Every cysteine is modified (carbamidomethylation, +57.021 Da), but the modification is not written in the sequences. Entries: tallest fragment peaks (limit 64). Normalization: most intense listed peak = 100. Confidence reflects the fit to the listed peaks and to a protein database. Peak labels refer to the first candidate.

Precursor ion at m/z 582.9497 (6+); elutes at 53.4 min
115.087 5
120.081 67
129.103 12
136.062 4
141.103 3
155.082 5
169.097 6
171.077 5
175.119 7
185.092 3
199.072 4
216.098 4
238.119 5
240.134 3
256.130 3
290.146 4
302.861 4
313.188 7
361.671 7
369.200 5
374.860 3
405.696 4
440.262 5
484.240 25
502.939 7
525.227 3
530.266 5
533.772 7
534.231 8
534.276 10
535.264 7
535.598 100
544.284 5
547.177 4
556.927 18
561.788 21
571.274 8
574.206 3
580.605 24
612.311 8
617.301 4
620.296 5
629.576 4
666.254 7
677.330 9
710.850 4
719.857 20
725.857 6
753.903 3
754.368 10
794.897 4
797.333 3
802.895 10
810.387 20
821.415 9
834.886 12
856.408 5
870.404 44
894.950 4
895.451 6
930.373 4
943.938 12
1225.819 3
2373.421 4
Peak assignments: 175.119 -> y1, 369.200 -> y3, 810.387 -> y8, 405.696 -> y8^2+, 561.788 -> y11^2+, 374.860 -> y11^3+, 612.311 -> y12^2+, 719.857 -> y14^2+, 754.368 -> y24^3+, 361.671 -> b5^2+, 834.886 -> b16^2+, 556.927 -> b16^3+, 870.404 -> b17^2+, 580.605 -> b17^3+, 943.938 -> b18^2+, 710.850 -> y14-H2O^2+, 794.897 -> y16-H2O^2+, 821.415 -> b17-H3PO4^2+, 894.950 -> b18-H3PO4^2+, 141.103 -> int(PA-CO), 169.097 -> int(PA), 185.092 -> int(PS), 216.098 -> int(SQ), 238.119 -> int(PAS-H2O), 256.130 -> int(PAS), 313.188 -> int(PSK), 120.081 -> immonium F, 895.451 -> b18-H3PO4^2+ iso1
Proposed peptide: RRS[+79.9663]LEPAENVHGAGGGAFPASQTPSKPASADGHR (0.90)
PTMs: phosphorylation on S3
Molecular formula: C143H227N50O51P
Calculated mass: 3491.6444 Da
Precursor error: +2.9 ppm
Backbone bonds with an ion: 11 of 33
Precursor neutral mass: 3491.655 Da

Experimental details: The origin of the sample is Homo sapiens. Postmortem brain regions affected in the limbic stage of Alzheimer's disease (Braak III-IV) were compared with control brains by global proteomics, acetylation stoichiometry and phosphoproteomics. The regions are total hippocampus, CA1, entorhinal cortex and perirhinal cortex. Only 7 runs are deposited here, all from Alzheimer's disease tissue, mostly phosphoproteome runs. Recorded for this sample: material: brain tissue, entorhinal cortex; clinical group: Alzheimer's disease (Braak stage III-IV); extract: Fe(III)-IMAC phosphopeptide enrichment. The peptides come from proteins digested with trypsin. The spectra come from Q Exactive HF, and fragmentation was by HCD.